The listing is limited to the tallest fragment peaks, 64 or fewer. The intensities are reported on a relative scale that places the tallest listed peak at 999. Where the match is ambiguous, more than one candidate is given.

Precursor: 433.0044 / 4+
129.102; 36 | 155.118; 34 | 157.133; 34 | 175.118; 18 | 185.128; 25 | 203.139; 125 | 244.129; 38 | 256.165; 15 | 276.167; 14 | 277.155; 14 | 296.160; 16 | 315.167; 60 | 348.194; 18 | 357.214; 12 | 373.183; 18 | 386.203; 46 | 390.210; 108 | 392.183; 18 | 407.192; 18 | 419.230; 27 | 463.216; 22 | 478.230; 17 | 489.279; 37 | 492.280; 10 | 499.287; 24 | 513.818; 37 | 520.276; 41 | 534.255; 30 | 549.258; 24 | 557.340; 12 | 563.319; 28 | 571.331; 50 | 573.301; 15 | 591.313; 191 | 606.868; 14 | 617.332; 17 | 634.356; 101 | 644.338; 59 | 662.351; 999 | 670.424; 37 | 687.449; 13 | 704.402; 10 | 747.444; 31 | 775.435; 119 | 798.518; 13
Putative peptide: TVRSILKIDDVVNTR
How sure: fairly high
Mods: none
Molecular formula: C74H133N23O24
Bond coverage: 9 of 14
Protein: T-complex protein 1 subunit delta (CCT4, P50991)
Protein's organism: Homo sapiens
Observed mass: 1727.988 Da
Matched peaks:
129.102; 36 (unassigned) | 155.118; 34 (unassigned) | 157.133; 34 (unassigned) | 175.118; 18 (y1) | 185.128; 25 (unassigned) | 203.139; 125 (unassigned) | 244.129; 38 (unassigned) | 256.165; 15 (unassigned) | 276.167; 14 (y2) | 277.155; 14 (unassigned) | 296.160; 16 (unassigned) | 315.167; 60 (unassigned) | 348.194; 18 (unassigned) | 357.214; 12 (unassigned) | 373.183; 18 (y3-NH3) | 386.203; 46 (unassigned) | 390.210; 108 (y3) | 392.183; 18 (unassigned) | 407.192; 18 (unassigned) | 419.230; 27 (unassigned) | 463.216; 22 (unassigned) | 478.230; 17 (unassigned) | 489.279; 37 (y4) | 492.280; 10 (unassigned) | 499.287; 24 (unassigned) | 513.818; 37 (b9²⁺) | 520.276; 41 (unassigned) | 534.255; 30 (unassigned) | 549.258; 24 (unassigned) | 557.340; 12 (b5) | 563.319; 28 (unassigned) | 571.331; 50 (b10²⁺) | 573.301; 15 (unassigned) | 591.313; 191 (unassigned) | 606.868; 14 (unassigned) | 617.332; 17 (unassigned) | 634.356; 101 (unassigned) | 644.338; 59 (unassigned) | 662.351; 999 (unassigned) | 670.424; 37 (b6) | 687.449; 13 (unassigned) | 704.402; 10 (unassigned) | 747.444; 31 (unassigned) | 775.435; 119 (unassigned) | 798.518; 13 (b7)

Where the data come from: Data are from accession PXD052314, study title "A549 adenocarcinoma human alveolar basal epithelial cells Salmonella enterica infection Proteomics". The study covers Escherichia coli and Homo sapiens. Recorded for this sample: strain: A549; material: cells. Note that the peptides were measured with no protease digestion. Spectra from Orbitrap Exploris 480, fragmentation method HCD.